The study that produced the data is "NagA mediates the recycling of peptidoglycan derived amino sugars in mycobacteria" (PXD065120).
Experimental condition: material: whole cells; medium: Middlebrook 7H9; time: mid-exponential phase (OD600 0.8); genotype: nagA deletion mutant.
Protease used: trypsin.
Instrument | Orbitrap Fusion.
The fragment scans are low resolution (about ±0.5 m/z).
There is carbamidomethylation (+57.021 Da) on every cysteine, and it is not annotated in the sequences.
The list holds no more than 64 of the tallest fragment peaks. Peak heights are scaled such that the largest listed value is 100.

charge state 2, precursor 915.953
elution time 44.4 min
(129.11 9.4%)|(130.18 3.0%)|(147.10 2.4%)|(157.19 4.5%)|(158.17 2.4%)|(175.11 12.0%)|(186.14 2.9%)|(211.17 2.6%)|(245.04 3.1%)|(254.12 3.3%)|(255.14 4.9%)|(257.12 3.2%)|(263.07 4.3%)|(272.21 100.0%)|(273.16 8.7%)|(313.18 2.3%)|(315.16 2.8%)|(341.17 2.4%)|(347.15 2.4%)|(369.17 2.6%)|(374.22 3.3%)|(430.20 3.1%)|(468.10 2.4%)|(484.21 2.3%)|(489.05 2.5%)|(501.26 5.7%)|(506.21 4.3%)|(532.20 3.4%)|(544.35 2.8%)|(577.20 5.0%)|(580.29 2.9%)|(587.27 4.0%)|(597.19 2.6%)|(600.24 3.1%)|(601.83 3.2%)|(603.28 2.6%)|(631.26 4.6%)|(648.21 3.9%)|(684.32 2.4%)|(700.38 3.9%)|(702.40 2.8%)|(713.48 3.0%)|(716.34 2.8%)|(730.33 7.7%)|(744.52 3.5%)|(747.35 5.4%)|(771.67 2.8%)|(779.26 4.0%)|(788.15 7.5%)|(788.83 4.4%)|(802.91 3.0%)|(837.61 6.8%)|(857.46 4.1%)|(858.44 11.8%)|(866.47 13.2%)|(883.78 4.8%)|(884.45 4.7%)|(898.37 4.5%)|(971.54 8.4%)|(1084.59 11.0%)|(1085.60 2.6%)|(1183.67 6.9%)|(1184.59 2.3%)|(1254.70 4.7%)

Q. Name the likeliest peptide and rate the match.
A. FDENAAVIIKNDNDPR [very strong]

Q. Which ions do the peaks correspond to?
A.
ion	m/z
y2	272.21
y1	175.11
y7	858.44
y9	1084.59
y8	971.54
y10	1183.67
y4	501.26
b7	747.35
b5	577.20
y2-NH3	255.14
y11	1254.70
b6-NH3	631.26
y1-H2O	157.19
b4	506.21
b2	263.07
b6	648.21
y2-H2O	254.12
b3-H2O	374.22
b2-H2O	245.04
y3-H2O	369.17
y9 13C	1085.60
y10 13C	1184.59
y4-NH3	484.21

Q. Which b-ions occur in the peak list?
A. b2, b4, b5, b6 and b7.

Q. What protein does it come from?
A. Large ribosomal subunit protein uL14 (rplN, A0QSF9), residues 79 to 94.